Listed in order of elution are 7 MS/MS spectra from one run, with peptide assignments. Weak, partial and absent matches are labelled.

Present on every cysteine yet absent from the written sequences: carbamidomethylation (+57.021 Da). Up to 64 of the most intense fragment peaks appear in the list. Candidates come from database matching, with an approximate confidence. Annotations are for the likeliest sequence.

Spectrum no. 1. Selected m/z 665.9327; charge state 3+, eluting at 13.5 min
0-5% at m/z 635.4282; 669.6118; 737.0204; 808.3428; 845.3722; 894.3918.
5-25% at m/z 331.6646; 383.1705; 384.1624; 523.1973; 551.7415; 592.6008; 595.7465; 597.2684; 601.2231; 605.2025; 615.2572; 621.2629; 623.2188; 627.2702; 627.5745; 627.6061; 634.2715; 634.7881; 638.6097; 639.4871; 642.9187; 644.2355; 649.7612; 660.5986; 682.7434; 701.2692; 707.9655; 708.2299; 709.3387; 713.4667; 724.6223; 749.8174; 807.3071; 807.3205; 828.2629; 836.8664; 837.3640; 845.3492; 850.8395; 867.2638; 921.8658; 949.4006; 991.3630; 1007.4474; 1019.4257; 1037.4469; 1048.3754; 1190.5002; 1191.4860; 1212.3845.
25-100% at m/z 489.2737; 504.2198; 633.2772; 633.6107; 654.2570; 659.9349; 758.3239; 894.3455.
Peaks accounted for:
- y4, 489.2737
- y12 2+, 701.2692
- y14 2+, 807.3205
- y15 2+, 850.8395
- y16 2+, 894.3455
- b4, 383.1705
- y7-NH3, 845.3722
- y11-H3PO4, 1190.5002
- y11-H3PO4 2+, 595.7465
- y14-H3PO4 2+, 758.3239
- b10-H3PO4, 949.4006
- b12-H2O 2+, 623.2188
- p-H3PO4 3+, 633.2772
- p-H2O 3+, 659.9349
- p-H3PO4 3+ isotope, 633.6107
Peptide call: AHSSPDLDS[Phospho]GSEEDGKER, low / AHSSPDLDSGS[Phospho]EEDGKER, very low

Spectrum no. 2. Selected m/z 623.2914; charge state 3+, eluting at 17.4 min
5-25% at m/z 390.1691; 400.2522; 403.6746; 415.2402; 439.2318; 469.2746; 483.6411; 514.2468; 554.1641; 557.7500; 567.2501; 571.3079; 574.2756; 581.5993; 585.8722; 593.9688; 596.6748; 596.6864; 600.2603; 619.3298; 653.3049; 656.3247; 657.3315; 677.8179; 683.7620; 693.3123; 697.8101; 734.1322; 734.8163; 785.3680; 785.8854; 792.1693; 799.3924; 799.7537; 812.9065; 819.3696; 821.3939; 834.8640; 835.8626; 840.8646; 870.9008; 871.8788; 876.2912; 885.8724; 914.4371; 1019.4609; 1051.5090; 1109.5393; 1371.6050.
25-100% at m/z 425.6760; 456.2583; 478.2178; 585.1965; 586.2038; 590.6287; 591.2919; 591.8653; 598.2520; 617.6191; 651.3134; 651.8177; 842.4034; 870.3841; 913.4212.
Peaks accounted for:
- y4, 456.2583
- y6, 656.3247
- y7, 785.3680
- y8, 842.4034
- y9, 913.4212
- y11 2+, 574.2756
- y13 2+, 651.3134
- y14 2+, 734.8163
- y16 2+, 834.8640
- y17 2+, 870.3841
- b4, 400.2522
- b5, 567.2501
- b9 2+, 478.2178
- y4-NH3, 439.2318
- y16-H3PO4 2+, 785.8854
- y17-H3PO4 2+, 821.3939
- b5-H3PO4, 469.2746
- b12-NH3 2+, 598.2520
- b14-H2O 2+, 697.8101
- p-H3PO4 3+, 590.6287
- p-NH3 3+, 617.6191
- y13 2+ isotope, 651.8177
Peptide call: KATVS[Phospho]PGPHAGEAEPPSR, high

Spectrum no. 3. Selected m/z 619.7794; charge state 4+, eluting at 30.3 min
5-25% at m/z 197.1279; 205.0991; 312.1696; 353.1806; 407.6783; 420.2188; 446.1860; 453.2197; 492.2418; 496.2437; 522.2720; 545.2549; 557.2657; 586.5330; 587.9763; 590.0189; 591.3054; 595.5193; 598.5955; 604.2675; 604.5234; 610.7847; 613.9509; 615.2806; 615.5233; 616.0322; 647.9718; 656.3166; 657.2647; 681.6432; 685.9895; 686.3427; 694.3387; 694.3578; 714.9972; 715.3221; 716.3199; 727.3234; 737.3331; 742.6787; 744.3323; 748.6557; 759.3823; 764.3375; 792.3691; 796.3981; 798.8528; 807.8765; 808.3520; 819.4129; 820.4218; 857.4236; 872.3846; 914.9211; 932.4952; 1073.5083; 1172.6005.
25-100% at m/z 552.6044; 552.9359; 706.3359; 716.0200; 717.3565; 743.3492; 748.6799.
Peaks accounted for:
- y2, 312.1696
- y5, 591.3054
- y6, 706.3359
- y7, 819.4129
- y8, 932.4952
- y15 2+, 914.9211
- y16 3+, 647.9718
- y17 3+, 685.9895
- y18 3+, 714.9972
- y19 3+, 748.6799
- y20 3+, 792.3691
- b8 2+, 453.2197
- y9-NH3 2+, 522.2720
- y12-NH3 2+, 694.3387
- y19-H3PO4 2+, 1073.5083
- a2, 205.0991
- p-H2O 4+, 615.2806
- p-NH3 4+, 615.5233
Peptide call: TMTSNLEKS[Phospho]SQEQLLDAAHHR, low / TMTSNLEKSS[Phospho]QEQLLDAAHHR, very low / TMTS[Phospho]NLEKSSQEQLLDAAHHR, very low

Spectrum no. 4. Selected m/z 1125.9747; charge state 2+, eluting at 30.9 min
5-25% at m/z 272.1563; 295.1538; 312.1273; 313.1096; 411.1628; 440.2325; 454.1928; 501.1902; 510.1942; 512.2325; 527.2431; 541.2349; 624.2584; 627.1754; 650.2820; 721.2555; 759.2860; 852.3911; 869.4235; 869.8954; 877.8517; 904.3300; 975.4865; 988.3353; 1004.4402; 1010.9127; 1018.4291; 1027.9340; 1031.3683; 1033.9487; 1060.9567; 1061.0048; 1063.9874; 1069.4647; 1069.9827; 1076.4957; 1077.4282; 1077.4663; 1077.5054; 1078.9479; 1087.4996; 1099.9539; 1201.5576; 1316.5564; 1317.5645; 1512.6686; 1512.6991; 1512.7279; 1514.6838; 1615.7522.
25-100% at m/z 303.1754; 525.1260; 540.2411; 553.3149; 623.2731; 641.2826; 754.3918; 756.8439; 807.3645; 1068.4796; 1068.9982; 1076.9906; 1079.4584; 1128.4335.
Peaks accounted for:
- y2, 303.1754
- y3, 440.2325
- y4, 553.3149
- y6, 754.3918
- y7, 869.4235
- y9, 1087.4996
- y10, 1201.5576
- y11, 1316.5564
- y13, 1512.6991
- y13 2+, 756.8439
- y14 2+, 807.3645
- b4, 525.1260
- y7-NH3, 852.3911
- y9-H2O, 1069.4647
- y11-NH3 2+, 650.2820
- b3-H3PO4, 312.1273
- b5-H3PO4, 540.2411
- b6-H3PO4, 641.2826
- b6-H2O, 721.2555
- p-H3PO4 2+, 1076.9906
- y11 isotope, 1317.5645
Peptide call: NS[Phospho]QDITPVDNSMDSNIHQR, fairly high

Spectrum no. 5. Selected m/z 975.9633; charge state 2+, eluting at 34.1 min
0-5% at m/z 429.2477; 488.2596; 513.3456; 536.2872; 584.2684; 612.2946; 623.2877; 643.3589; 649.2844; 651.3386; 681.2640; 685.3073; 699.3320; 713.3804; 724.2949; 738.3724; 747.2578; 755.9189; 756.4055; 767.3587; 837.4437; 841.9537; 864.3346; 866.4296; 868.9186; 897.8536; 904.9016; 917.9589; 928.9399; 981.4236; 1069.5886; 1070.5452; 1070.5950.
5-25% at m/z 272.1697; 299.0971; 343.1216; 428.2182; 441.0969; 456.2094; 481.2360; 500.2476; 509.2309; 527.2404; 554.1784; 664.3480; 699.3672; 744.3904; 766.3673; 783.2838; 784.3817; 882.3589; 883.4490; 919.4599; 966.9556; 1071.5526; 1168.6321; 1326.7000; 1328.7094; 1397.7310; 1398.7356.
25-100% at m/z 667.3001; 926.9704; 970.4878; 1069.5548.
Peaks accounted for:
- y2, 272.1697
- y5, 643.3589
- y6, 744.3904
- y8, 970.4878
- y9, 1069.5548
- y10, 1168.6321
- y12, 1326.7000
- y13, 1397.7310
- y13 2+, 699.3672
- y14 2+, 755.9189
- y16 2+, 841.9537
- b4, 441.0969
- b5, 554.1784
- b8, 783.2838
- b9, 882.3589
- b10, 981.4236
- b4-H3PO4, 343.1216
- b5-H3PO4, 456.2094
- b6-H3PO4, 527.2404
- b7-H3PO4, 584.2684
- b8-H3PO4, 685.3073
- b9-H3PO4, 784.3817
- b9-H2O, 864.3346
- b10-H3PO4, 883.4490
- b15-NH3 2+, 767.3587
- p-H3PO4 2+, 926.9704
- p-H2O 2+, 966.9556
- y13 isotope, 1398.7356
Peptide call: S[Phospho]TGDIAGTVVPETNKEPR, low / ST[Phospho]GDIAGTVVPETNKEPR, low

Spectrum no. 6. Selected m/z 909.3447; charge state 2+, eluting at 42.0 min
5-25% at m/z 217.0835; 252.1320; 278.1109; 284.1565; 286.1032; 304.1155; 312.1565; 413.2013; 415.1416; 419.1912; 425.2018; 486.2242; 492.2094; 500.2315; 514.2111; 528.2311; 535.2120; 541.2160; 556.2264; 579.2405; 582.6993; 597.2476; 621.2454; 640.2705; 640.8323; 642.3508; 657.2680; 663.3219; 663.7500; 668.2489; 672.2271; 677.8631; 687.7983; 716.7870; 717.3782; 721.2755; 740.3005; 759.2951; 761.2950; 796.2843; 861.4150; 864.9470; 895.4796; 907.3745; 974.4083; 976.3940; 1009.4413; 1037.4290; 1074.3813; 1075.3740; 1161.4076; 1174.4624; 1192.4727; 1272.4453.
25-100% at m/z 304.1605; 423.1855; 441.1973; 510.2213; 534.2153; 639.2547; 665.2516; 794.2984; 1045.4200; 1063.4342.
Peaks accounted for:
- y2, 304.1605
- y3, 419.1912
- y4, 534.2153
- y5, 665.2516
- y6, 794.2984
- y7, 907.3745
- y8, 1074.3813
- y9, 1161.4076
- b3, 312.1565
- b4, 441.1973
- b5, 528.2311
- b6, 657.2680
- y8-H3PO4, 976.3940
- y9-H3PO4, 1063.4342
- y10-H3PO4, 1192.4727
- y10-H2O, 1272.4453
- y11-H3PO4 2+, 640.2705
- b4-H2O, 423.1855
- b5-H2O, 510.2213
- b6-H2O, 639.2547
- a3, 284.1565
- a4, 413.2013
- a5, 500.2315
- SE internal, 217.0835
- SES-H2O internal, 286.1032
- SES internal, 304.1155
Peptide call: [Gln->pyro-Glu]-QLSESESS[Phospho]LEMDDER, high

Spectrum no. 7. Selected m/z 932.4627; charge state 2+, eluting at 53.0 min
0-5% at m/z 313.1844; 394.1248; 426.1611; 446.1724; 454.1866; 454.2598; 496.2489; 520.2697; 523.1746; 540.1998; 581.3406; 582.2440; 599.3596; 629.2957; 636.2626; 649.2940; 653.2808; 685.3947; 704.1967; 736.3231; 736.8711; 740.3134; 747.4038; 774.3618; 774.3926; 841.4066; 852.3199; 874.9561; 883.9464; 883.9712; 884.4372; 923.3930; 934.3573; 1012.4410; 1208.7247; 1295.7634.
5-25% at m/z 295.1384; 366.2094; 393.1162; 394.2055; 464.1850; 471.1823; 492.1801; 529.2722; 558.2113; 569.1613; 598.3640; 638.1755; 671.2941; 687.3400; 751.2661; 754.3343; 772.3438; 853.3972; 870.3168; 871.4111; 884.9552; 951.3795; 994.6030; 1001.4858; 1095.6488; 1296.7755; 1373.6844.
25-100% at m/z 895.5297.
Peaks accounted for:
- y5, 598.3640
- y6, 685.3947
- y8, 895.5297
- y9, 994.6030
- y10, 1095.6488
- y11, 1208.7247
- y12, 1295.7634
- b5, 569.1613
- b8, 870.3168
- y5-NH3, 581.3406
- b5-H3PO4, 471.1823
- b6-H3PO4, 558.2113
- b6-H2O, 638.1755
- b7-H3PO4, 671.2941
- b7-H2O, 751.2661
- b8-H3PO4, 772.3438
- b8-H2O, 852.3199
- b9-H3PO4, 871.4111
- b9-H2O, 951.3795
- y12 isotope, 1296.7755
Peptide call: SDS[Phospho]QASLTVPLSPQVVR, low / S[Phospho]DSQASLTVPLSPQVVR, very low

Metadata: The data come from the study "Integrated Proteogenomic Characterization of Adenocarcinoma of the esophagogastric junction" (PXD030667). The sample originates from Homo sapiens. Protease for the digest: trypsin. Data acquired on autoflex.